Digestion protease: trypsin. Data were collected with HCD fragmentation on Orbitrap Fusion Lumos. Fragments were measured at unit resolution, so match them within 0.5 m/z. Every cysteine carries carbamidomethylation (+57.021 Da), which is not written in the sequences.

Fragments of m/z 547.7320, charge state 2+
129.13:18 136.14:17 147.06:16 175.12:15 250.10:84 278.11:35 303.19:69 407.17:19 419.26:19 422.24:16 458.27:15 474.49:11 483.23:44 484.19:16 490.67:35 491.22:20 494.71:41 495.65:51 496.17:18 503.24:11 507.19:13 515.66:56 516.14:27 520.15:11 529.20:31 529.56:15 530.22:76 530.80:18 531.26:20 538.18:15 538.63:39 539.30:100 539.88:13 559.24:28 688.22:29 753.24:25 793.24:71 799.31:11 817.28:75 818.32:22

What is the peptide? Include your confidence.
NYEEHM[Oxidation]QK
Assignment confidence: very strong
Also possible: nothing close

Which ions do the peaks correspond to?
129.13 y1-H2O
136.14 immonium Y
147.06 y1
250.10 a2
278.11 b2
407.17 b3
422.24 y3
490.67 y7(2+)
538.63 precursor-H2O(2+)
559.24 y4
688.22 y5
799.31 y6-H2O
817.28 y6
818.32 y6 isotope

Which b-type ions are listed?
b2 and b3.

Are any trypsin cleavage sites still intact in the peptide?
None.

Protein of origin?
Small ribosomal subunit protein uS15m (Mrps15, Q9DC71), residues 139 to 146.